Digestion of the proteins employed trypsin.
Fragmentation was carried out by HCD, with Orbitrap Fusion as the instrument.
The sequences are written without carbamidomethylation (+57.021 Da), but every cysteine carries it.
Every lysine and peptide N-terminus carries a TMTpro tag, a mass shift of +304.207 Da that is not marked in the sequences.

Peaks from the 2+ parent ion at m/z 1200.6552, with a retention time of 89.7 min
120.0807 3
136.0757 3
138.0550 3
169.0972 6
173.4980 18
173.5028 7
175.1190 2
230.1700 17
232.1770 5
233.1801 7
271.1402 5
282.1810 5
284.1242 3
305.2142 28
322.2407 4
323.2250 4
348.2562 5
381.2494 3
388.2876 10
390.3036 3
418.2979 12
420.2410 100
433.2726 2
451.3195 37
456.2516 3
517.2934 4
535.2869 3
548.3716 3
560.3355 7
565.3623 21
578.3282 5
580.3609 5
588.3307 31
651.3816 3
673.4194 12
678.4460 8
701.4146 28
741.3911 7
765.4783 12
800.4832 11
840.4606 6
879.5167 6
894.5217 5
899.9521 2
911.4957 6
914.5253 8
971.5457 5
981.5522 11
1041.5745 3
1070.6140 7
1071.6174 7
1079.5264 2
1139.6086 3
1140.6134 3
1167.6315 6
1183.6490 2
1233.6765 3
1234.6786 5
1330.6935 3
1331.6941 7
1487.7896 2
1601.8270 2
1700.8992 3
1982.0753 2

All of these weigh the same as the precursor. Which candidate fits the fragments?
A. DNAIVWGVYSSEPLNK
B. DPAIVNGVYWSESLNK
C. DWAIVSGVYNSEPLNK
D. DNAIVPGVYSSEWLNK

It is B, DPAIVNGVYWSESLNK. Totals of matched b and y ions: 4 for A, 17 for B, 4 for C and 10 for D.

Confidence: 99%
Ions assigned: 136.0757 imm. Y; 169.0972 PA internal; 271.1402 VNG internal; 282.1810 PAI internal; 305.2142 intact tag; 381.2494 PAIV internal; 420.2410 b1; 451.3195 y1; 517.2934 b2; 560.3355 a3; 565.3623 y2; 588.3307 b3; 673.4194 a4; 678.4460 y3; 701.4146 b4; 765.4783 y4; 800.4832 b5; 894.5217 y5; 914.5253 b6; 971.5457 b7; 981.5522 y6; 1070.6140 b8; 1071.6174 b8 isotope; 1167.6315 y7; 1233.6765 b9; 1234.6786 b9 isotope; 1330.6935 y8